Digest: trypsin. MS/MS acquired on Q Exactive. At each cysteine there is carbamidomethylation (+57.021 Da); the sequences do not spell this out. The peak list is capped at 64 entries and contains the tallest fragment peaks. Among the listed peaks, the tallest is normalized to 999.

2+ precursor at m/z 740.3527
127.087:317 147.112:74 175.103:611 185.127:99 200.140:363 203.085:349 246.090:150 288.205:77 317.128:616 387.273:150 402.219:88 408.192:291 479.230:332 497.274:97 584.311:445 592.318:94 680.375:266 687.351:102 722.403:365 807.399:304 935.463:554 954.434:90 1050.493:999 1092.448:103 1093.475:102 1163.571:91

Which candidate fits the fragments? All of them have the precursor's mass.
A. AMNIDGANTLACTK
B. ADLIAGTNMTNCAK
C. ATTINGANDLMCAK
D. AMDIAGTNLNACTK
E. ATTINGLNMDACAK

Option A: AMNIDGANTLACTK. Ion types: b and y; matched: 10 for A, 1 for B, 2 for C, 4 for D and 2 for E.

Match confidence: near certain
Annotated peaks:
1050.493	y10
317.128	b3
935.463	y9
203.085	b2
479.230	y4
807.399	y7
408.192	y3
246.090	int(MN)
185.127	int(LA)
592.318	y5
1163.571	y11
147.112	y1